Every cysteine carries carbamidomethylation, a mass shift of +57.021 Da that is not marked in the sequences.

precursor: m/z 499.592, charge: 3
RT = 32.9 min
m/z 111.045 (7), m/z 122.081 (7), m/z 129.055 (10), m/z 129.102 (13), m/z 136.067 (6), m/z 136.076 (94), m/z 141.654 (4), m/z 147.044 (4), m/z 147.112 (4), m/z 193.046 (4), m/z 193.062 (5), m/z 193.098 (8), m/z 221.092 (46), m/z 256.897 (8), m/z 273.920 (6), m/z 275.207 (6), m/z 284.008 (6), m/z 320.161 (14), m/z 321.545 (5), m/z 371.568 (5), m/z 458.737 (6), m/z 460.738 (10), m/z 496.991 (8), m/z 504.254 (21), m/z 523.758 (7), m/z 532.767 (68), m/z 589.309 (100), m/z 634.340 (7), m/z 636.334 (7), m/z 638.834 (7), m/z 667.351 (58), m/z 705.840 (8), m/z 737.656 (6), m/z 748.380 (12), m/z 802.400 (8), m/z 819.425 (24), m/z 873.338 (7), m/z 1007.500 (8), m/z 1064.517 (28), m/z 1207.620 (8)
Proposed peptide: YGVLGSTANETEKK
Confidence: 99%
Mods: none
Theoretical neutral mass: 1495.7518 Da
Intensity explained: 81%
Backbone bonds with an ion: 11 of 13
Source protein: Homeobox protein MOX-1 (MEOX1, P50221)
Fragment annotation: y11^2+ = 589.309, imm(Y) = 136.076, y10^2+ = 532.767, y13^2+ = 667.351, b2 = 221.092, y10 = 1064.517, y7 = 819.425, y9^2+ = 504.254, b3 = 320.161, y1-H2O = 129.102, y6 = 748.380, y8^2+ = 460.738, y9 = 1007.500, y7-NH3 = 802.400, a2 = 193.098, y12^2+ = 638.834, y5 = 634.340, y10-H2O^2+ = 523.758, y2 = 275.207, y1 = 147.112

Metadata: The sample comes from Homo sapiens. The data were collected using HCD fragmentation.